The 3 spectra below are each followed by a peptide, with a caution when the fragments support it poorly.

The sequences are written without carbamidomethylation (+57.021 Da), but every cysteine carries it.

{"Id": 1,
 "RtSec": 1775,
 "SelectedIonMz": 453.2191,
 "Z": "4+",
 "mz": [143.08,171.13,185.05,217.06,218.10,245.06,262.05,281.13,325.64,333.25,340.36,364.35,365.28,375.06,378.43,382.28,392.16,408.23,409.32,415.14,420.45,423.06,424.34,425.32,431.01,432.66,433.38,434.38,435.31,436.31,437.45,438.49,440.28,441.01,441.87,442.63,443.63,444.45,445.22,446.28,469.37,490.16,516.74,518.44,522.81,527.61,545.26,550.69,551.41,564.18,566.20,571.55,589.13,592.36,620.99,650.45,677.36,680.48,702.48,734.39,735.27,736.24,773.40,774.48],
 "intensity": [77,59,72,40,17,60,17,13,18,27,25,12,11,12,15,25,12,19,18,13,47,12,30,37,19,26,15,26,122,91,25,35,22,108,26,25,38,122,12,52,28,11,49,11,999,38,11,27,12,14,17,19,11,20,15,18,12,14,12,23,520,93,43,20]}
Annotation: no assignments
Peptide: no reliable match

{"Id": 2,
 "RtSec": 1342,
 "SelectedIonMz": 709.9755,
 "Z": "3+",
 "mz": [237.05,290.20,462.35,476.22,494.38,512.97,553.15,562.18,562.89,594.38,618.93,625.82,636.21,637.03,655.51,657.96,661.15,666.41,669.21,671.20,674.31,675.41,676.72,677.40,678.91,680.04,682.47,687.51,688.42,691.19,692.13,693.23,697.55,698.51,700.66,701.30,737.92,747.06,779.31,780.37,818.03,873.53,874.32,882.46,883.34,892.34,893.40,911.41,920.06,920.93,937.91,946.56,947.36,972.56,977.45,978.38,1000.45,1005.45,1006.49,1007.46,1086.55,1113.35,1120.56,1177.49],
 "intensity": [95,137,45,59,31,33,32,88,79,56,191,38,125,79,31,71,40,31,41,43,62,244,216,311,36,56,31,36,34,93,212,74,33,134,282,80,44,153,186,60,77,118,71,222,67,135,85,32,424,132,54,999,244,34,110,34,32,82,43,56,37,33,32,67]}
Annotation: y2 +DR (290.20), y5 +CAD (636.21), y6 +E[Methyl] (779.31), y7 +L (892.34), y8 +L (1005.45), y9 +D (1120.56), y10 +G (1177.49), y11++ +H (657.96), y14++ +ECC (882.46), y15++ +K (946.56), y16+++ +H (677.40), b2 +VH (237.05), b9++ (562.18), b10++ +L (618.93), b11++ +L (675.41), b12++ +E[Methyl] (747.06), b15++ +CAD (920.06), b16++ +D (977.45), y14-H2O++ (873.53), y6 M+1 (780.37), y7 M+1 (893.40), y8 M+1 (1006.49)
Peptide: VHKECCHGDLLE[Methyl]CADDR (fairly confident)
PTMs: methylation on E12
Calculated mass: 2126.8932 Da
Bonds covered: 12 of 16
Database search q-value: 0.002

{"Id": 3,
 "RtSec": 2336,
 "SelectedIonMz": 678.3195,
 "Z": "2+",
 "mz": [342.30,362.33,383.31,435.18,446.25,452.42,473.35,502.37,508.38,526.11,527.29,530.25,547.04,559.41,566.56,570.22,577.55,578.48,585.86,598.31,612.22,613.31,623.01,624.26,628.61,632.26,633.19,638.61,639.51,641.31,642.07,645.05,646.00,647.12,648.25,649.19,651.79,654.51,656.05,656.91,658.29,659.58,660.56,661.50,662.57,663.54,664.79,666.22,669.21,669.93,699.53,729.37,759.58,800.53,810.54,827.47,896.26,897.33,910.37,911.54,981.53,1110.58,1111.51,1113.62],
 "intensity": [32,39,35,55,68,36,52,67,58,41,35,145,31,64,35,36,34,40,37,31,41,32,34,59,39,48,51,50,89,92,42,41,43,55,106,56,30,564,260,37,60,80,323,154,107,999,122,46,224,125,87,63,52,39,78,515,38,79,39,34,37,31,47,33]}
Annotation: y4 (446.25), y5 +I (559.41), y7 +SI (759.58), b9 (981.53), b10 +E (1110.58), b6-H2O (666.22), parent-H2O++ (669.21)
Peptide: SLDLDSIIAEVK, carrying an iron(III) ion in place of three protons (+52.911 Da) at an undetermined site (fairly confident)

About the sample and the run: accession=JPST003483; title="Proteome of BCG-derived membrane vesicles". Organism(s): Mycobacterium tuberculosis variant bovis BCG. The proteomes of membrane vesicles (extracellular vesicles) from Mycobacterium bovis BCG were compared between two culture conditions: static culture in Sauton's medium, used for vaccine production, and planktonic culture in Mueller-Hinton II broth. Two samples came from each condition. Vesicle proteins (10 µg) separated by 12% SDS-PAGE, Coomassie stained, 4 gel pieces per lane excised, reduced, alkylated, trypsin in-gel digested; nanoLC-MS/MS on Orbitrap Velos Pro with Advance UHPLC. The enzyme used for digestion was trypsin. Spectra were acquired on LTQ Orbitrap Velos Pro. Expect fragment mass errors of up to 0.5 m/z.